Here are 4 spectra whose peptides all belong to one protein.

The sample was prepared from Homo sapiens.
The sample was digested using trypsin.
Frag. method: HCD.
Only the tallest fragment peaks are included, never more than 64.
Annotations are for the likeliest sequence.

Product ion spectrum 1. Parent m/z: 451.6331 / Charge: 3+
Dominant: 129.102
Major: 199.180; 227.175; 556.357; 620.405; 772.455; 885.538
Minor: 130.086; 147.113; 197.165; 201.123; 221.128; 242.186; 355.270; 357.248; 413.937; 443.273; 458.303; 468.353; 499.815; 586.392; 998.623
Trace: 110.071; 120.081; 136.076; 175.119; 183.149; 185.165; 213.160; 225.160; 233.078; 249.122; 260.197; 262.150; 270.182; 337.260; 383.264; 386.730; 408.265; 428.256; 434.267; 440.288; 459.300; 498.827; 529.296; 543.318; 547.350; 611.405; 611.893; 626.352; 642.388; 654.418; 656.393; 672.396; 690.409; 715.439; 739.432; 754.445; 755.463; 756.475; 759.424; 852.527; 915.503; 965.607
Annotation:
m/z 147.11: y_1 +K
m/z 260.20: y_2 +L
m/z 357.25: y_3 +P
m/z 586.39: y_5 +KT
m/z 715.44: y_6 +E
m/z 772.46: y_7 +G
m/z 386.73: y_7 2+
m/z 885.54: y_8 +L
m/z 443.27: y_8 2+
m/z 998.62: y_9 +L
m/z 499.82: y_9 2+
m/z 556.36: y_10 2+ +L
m/z 620.41: y_11 2+ +K
m/z 413.94: y_11 3+
m/z 242.19: b_2 +LK
m/z 355.27: b_3 +L
m/z 468.35: b_4 +L
m/z 498.83: b_9 2+
m/z 547.35: b_10 2+ +P
m/z 129.10: y_1-H2O
m/z 130.09: y_1-NH3
m/z 440.29: y_4-H2O
m/z 754.45: y_7-H2O
m/z 434.27: y_8-H2O 2+
m/z 611.41: y_11-H2O 2+
m/z 611.89: y_11-NH3 2+
m/z 225.16: b_2-NH3
m/z 337.26: b_3-H2O
m/z 199.18: internal LL-CO
m/z 227.18: internal LL
Peptide candidates:
- LKLLLGEKTPLK 0.99

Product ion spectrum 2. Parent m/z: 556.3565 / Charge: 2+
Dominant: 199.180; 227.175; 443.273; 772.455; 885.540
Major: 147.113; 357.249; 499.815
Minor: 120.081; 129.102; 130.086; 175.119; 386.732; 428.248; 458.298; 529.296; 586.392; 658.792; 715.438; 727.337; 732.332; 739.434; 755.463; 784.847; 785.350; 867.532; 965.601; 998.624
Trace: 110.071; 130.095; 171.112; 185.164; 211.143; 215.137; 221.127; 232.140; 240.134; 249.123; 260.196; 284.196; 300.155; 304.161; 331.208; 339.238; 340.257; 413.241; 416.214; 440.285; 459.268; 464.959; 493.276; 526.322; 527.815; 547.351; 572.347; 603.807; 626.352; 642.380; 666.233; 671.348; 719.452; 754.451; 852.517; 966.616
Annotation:
m/z 147.11: y_1 +K
m/z 260.20: y_2 +L
m/z 357.25: y_3 +P
m/z 458.30: y_4 +T
m/z 586.39: y_5 +K
m/z 715.44: y_6 +E
m/z 772.46: y_7 +G
m/z 386.73: y_7 2+
m/z 885.54: y_8 +L
m/z 443.27: y_8 2+
m/z 998.62: y_9 +L
m/z 499.82: y_9 2+
m/z 227.18: b_2 +LL
m/z 340.26: b_3 +L
m/z 526.32: b_5 +GE
m/z 755.46: b_7 +KT
m/z 852.52: b_8 +P
m/z 965.60: b_9 +L
m/z 129.10: y_1-H2O
m/z 130.09: y_1-NH3
m/z 339.24: y_3-H2O
m/z 440.29: y_4-H2O
m/z 754.45: y_7-H2O
m/z 867.53: y_8-H2O
m/z 199.18: a_2
m/z 547.35: precursor-H2O 2+
m/z 171.11: internal LG
m/z 211.14: internal PL
m/z 284.20: internal LLG
m/z 300.16: internal LGE
m/z 413.24: internal LLGE
m/z 416.21: internal GEKT
m/z 428.25: internal LGEK
Peptide candidates:
- LLLGEKTPLK 0.99

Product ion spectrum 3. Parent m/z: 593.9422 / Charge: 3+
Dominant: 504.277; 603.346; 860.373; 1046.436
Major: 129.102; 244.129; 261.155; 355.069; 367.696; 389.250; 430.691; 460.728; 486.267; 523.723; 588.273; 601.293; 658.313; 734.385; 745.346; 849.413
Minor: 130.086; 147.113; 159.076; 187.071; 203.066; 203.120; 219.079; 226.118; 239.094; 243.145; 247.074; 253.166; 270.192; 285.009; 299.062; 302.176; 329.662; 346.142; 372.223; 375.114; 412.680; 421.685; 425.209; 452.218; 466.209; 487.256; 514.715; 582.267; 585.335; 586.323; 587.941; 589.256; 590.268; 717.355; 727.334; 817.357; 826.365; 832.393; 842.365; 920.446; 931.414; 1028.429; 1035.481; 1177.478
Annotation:
m/z 147.11: y_1 +K
m/z 261.16: y_2 +N
m/z 389.25: y_3 +K
m/z 504.28: y_4 +D
m/z 603.35: y_5 +V
m/z 302.18: y_5 2+
m/z 734.39: y_6 +M
m/z 367.70: y_6 2+
m/z 849.41: y_7 +D
m/z 425.21: y_7 2+
m/z 920.45: y_8 +A
m/z 460.73: y_8 2+
m/z 1035.48: y_9 +D
m/z 590.27: y_11 2+ +GS
m/z 270.19: b_2 +LR
m/z 486.27: b_4 +SE
m/z 601.29: b_5 +N[+0.9840]
m/z 658.31: b_6 +G
m/z 329.66: b_6 2+
m/z 745.35: b_7 +S
m/z 860.37: b_8 +D
m/z 430.69: b_8 2+
m/z 931.41: b_9 +A
m/z 466.21: b_9 2+
m/z 1046.44: b_10 +D
m/z 523.72: b_10 2+
m/z 1177.48: b_11 +M
m/z 817.36: b_15 2+
m/z 129.10: y_1-H2O
m/z 130.09: y_1-NH3
m/z 243.15: y_2-H2O
m/z 244.13: y_2-NH3
m/z 372.22: y_3-NH3
m/z 585.34: y_5-H2O
m/z 586.32: y_5-NH3
m/z 717.36: y_6-NH3
m/z 832.39: y_7-NH3
m/z 452.22: y_8-NH3 2+
m/z 253.17: b_2-NH3
m/z 727.33: b_7-H2O
m/z 842.37: b_8-H2O
m/z 421.69: b_8-H2O 2+
m/z 1028.43: b_10-H2O
m/z 514.72: b_10-H2O 2+
m/z 587.94: precursor-H2O 3+
m/z 588.27: precursor-NH3 3+
m/z 159.08: internal DA-CO
m/z 187.07: internal DA
m/z 203.07: internal SD
m/z 219.08: internal DM-CO
m/z 247.07: internal DM
m/z 346.14: internal DMV
m/z 375.11: internal N[+0.9840]GSD
Peptide candidates:
- LRSEN[+0.9840]GSDADMVDKNK 0.99

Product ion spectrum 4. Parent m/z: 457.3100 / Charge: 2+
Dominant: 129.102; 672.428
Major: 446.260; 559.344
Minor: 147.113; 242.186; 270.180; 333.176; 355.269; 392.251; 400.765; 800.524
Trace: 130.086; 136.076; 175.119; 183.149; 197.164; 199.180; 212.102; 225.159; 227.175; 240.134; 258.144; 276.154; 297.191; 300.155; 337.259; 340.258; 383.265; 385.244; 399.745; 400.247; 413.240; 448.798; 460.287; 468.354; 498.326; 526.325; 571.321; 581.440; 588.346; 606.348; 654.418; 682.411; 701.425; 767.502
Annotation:
m/z 147.11: y_1 +K
m/z 276.15: y_2 +E
m/z 333.18: y_3 +G
m/z 446.26: y_4 +L
m/z 559.34: y_5 +L
m/z 672.43: y_6 +L
m/z 800.52: y_7 +K
m/z 400.77: y_7 2+
m/z 242.19: b_2 +LK
m/z 355.27: b_3 +L
m/z 468.35: b_4 +L
m/z 581.44: b_5 +L
m/z 767.50: b_7 +GE
m/z 129.10: y_1-H2O
m/z 130.09: y_1-NH3
m/z 258.14: y_2-H2O
m/z 654.42: y_6-H2O
m/z 392.25: y_7-NH3 2+
m/z 225.16: b_2-NH3
m/z 337.26: b_3-H2O
m/z 448.80: precursor-NH3 2+
m/z 199.18: internal LL-CO
m/z 227.18: internal LL
m/z 300.16: internal LGE
m/z 340.26: internal LLL
m/z 413.24: internal LLGE
Peptide candidates:
- LKLLLGEK 0.90

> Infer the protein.
Zinc finger matrin-type protein 4 (ZMAT4, Q9H898).

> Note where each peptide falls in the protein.
LRSENGSDADMVDKNK (60-75), LKLLLGEK (103-110), LKLLLGEKTPLK (103-114), LLLGEKTPLK (105-114).

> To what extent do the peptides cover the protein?
The peptides include 28 of the 229 residues of the protein (12%).